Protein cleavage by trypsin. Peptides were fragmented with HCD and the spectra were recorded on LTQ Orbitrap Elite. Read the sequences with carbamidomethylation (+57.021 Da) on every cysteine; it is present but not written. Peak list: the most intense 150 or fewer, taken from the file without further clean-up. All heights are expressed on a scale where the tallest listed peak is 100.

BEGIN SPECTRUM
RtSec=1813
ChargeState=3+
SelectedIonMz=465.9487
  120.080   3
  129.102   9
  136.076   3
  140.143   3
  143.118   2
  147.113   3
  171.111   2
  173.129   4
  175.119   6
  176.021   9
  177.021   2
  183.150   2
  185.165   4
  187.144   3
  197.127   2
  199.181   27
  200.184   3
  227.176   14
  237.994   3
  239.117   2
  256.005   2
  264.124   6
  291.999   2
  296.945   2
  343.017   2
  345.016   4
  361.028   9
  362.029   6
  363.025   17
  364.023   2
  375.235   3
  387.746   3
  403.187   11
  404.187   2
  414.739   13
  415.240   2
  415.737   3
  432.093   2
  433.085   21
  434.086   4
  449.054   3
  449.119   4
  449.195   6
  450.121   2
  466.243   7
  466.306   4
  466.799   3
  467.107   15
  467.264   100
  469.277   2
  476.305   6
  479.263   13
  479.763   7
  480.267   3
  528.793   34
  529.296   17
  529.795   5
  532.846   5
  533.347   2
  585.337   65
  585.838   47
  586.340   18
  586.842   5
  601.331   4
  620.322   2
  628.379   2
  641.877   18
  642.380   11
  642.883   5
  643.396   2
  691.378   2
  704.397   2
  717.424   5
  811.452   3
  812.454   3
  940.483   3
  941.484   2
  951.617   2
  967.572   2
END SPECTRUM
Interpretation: LLIVQ[Deamidated]ARPETVR
Chance of being right: 99%
Mods: deamidation on Q5; Calculated monoisotopic mass: 1394.8245 Da; Error: -0.2 ppm; Share of listed intensity explained: 49%; Cleavages seen: 8 of 11; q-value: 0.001; Precursor neutral mass: 1394.824 Da; Order not fixed by the main ion series: A6-R7, P8-E9, T10-V11
Matched peaks: 175.119 y1 | 375.235 y3 | 601.331 y5 | 414.739 y7 2+ | 479.263 y8 2+ | 528.793 y9 2+ | 585.337 y10 2+ | 641.877 y11 2+ | 227.176 b2 | 940.483 y8-NH3 | 199.181 a2 | 200.184 a2 isotope | 415.240 y7 2+ isotope | 479.763 y8 2+ isotope | 480.267 y8 2+ 2nd isotope | 529.296 y9 2+ isotope | 529.795 y9 2+ 2nd isotope | 585.838 y10 2+ isotope | 586.340 y10 2+ 2nd isotope | 586.842 y10 2+ 3rd isotope | 642.380 y11 2+ isotope | 642.883 y11 2+ 2nd isotope | 941.484 y8-NH3 isotope